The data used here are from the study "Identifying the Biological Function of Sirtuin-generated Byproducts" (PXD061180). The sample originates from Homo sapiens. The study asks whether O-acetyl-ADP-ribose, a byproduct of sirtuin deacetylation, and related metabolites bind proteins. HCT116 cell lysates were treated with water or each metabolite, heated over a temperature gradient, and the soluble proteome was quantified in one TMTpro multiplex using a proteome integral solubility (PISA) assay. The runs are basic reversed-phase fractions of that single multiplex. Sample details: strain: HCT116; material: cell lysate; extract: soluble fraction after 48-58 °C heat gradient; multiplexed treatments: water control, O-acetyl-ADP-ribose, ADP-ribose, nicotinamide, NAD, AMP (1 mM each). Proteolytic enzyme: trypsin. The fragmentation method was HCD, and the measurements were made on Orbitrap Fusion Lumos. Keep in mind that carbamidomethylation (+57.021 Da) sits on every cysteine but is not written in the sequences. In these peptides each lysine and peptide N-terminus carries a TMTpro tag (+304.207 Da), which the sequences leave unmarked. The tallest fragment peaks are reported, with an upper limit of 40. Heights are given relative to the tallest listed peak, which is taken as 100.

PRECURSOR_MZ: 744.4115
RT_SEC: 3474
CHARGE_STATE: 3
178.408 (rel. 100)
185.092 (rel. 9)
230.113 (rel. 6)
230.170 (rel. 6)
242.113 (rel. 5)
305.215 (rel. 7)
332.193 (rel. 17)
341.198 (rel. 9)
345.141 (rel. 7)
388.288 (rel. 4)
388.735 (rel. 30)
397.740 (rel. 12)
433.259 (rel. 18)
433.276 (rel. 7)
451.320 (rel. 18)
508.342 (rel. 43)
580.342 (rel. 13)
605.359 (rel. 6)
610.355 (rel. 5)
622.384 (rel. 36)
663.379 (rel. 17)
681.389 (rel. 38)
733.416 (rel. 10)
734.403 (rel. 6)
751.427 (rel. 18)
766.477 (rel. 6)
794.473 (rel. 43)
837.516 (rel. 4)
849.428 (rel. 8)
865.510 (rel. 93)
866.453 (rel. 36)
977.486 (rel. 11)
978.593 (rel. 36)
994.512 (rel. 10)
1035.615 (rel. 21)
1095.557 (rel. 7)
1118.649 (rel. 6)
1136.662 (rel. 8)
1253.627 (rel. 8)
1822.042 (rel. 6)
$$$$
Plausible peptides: {"QFTLALGTTQDENGK": "99%"}
Modifications: only the fixed ones | Theoretical neutral mass: 2230.2091 Da | Bonds covered: 14 of 14 | Order not fixed by the main ion series: none
Ion assignments:
230.11 internal-TQ
305.22 intact tag
345.14 internal-TQD
433.28 b1
451.32 y1
508.34 y2
580.34 b2
605.36 y3-NH3
622.38 y3
663.38 b3-H2O
681.39 b3
733.42 y4-H2O
734.40 y4-NH3
751.43 y4
766.48 a4
794.47 b4
837.52 a5
849.43 y5-NH3
865.51 b5
866.45 y5
977.49 y6-NH3
978.59 b6
994.51 y6
1035.62 b7
1095.56 y7
1118.65 b8-H2O
1136.66 b8
1253.63 y9